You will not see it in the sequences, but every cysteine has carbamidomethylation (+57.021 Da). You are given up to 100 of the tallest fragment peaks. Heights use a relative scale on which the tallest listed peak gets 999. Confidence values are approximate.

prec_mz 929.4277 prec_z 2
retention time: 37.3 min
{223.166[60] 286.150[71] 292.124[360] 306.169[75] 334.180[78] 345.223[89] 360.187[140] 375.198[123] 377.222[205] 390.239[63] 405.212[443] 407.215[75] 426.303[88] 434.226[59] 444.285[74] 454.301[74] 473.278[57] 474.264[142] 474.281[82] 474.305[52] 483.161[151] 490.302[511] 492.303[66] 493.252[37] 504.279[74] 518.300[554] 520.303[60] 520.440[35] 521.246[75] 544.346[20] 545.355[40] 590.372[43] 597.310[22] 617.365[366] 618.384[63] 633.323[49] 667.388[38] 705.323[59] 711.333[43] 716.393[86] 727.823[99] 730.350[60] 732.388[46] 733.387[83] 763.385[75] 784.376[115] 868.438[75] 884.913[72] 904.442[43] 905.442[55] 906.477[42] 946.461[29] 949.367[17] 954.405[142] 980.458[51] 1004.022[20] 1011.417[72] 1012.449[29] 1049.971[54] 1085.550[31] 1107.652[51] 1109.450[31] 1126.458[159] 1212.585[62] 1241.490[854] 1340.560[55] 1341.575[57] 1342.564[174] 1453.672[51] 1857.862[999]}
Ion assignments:
m/z 375.198: y3
m/z 474.264: y4
m/z 954.405: y8
m/z 1126.458: y10
m/z 1241.490: y11
m/z 1340.560: y12
m/z 1453.672: y13
m/z 292.124: b3
m/z 405.212: b4
m/z 518.300: b5
m/z 617.365: b6
m/z 732.388: b7
m/z 904.442: b9
m/z 286.150: y2-H2O
m/z 1109.450: y10-NH3
m/z 884.913: y16-H2O++
m/z 490.302: a5
m/z 390.239: internal-YLL
Rank 1: AGYLLVDN[Deamidated]GSYDDVAER
Match confidence: 90%
Other possibilities: none found
Molecular formula: C80H120N20O31
Cleavages seen: 8 of 16
Protein match: Ancillary SecYEG translocon subunit (BruAb1_0400, Q57EY7)
Residues: 138-154
Organism: Brucella abortus
Precursor neutral mass: 1856.841 Da

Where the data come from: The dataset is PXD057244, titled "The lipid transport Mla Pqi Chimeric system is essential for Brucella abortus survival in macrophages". The sample was prepared from Brucella abortus. Sample conditions: material: cell lysate; extract: Strep-tag affinity pull-down of MpcA (MagStrep XT beads). The proteins were cleaved with trypsin. Instrument of acquisition: timsTOF Pro.